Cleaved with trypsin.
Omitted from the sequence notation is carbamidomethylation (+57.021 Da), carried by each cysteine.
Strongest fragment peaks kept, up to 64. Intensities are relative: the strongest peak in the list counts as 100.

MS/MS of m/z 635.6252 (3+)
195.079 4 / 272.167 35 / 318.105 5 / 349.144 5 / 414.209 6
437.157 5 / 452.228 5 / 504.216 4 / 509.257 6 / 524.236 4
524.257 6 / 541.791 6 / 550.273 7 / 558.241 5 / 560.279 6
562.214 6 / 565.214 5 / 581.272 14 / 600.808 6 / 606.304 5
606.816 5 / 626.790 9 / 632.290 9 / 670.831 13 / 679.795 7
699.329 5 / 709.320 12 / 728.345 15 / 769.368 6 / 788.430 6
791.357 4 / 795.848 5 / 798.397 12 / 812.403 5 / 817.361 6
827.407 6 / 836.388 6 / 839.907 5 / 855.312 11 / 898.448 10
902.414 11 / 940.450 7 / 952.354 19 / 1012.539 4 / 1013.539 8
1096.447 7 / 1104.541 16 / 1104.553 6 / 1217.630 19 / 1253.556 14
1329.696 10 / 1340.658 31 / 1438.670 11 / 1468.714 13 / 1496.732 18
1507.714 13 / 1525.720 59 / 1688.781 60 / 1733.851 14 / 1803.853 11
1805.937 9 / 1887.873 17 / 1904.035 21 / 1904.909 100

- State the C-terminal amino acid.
  Arginine [R].

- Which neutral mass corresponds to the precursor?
  1903.854 Da. Working: subtract the proton mass 1.00728 from the m/z, then multiply by 3.

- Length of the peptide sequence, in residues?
  17 residues.

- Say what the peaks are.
  272.167 y2 +PR, 524.257 y4 +HD, 581.272 y5 +G, 728.345 y6 +F, 827.407 y7 +V, 414.209 y7^2, 898.448 y8 +A, 541.791 y10^2 +AI, 606.304 y11^2 +E, 1340.658 y12 +E, 670.831 y12^2, 1468.714 y13 +Q, 1525.720 y14 +G, 1688.781 y15 +Y, 1803.853 y16 +D, 902.414 y16^2, 437.157 b4, 565.214 b5 +Q, 817.361 b15^2, 1507.714 y14-H2O, 836.388 y15-NH3^2

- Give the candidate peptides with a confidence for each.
  - TDYGQEEAIAVFGHDPR [0.99]

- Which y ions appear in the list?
  y2, y4, y5, y6, y7, y8, y10, y11, y12, y13, y14, y15 and y16.